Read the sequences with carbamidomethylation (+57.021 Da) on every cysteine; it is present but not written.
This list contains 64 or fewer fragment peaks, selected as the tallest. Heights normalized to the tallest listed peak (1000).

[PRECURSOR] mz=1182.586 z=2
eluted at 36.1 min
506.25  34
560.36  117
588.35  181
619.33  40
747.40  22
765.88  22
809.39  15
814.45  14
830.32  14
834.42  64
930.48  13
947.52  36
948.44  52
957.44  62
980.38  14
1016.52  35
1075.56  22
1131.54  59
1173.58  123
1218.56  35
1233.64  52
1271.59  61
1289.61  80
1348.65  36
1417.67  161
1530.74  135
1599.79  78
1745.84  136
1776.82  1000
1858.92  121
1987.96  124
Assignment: (pyro)-QLLLHPESDDSAQLSQIETEK
Match confidence: high
Mods: cyclisation to pyroglutamate on the N-terminus; Elemental formula: C101H162N26O39; Intensity explained: 96%; Backbone bonds with an ion: 13 of 20; Measured neutral mass: 2363.157 Da
Fragment ions:
- 506.25: y4
- 619.33: y5
- 747.40: y6
- 834.42: y7
- 947.52: y8
- 1075.56: y9
- 1233.64: y11
- 1348.65: y12
- 1776.82: y16
- 957.44: y17^2
- 588.35: b5
- 814.45: b7
- 1016.52: b9
- 1131.54: b10
- 1218.56: b11
- 1289.61: b12
- 1417.67: b13
- 1530.74: b14
- 765.88: b14^2
- 809.39: b15^2
- 1745.84: b16
- 1858.92: b17
- 1987.96: b18
- 930.48: y8-NH3
- 948.44: y17-H2O^2
- 1271.59: b12-H2O
- 560.36: a5
- 1173.58: prec-H2O^2

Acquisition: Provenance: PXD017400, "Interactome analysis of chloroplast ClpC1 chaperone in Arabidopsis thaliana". The material is from Arabidopsis thaliana. Sample conditions: material: rosette leaf, StrepTactin affinity eluate. Enzymatic digestion was performed using trypsin. Instrument of acquisition: Q Exactive.